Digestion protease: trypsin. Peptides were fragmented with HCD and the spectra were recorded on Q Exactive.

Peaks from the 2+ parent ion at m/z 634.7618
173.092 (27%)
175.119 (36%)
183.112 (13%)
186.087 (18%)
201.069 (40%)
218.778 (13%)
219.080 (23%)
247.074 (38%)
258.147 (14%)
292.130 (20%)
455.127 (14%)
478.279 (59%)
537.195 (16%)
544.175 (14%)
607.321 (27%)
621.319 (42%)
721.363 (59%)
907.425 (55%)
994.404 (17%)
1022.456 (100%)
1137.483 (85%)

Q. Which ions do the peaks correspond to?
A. 175.12 = y1; 219.08 = a2; 247.07 = b2; 478.28 = y4; 607.32 = y5; 721.36 = y6; 907.43 = y8; 1022.46 = y9; 1137.48 = y10

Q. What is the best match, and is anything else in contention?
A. MDDGENEGFVR, 0.99

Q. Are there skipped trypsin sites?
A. No site was missed.

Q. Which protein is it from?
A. Dihydrolipoyl dehydrogenase (lpdA, O66945), residues 383 to 393.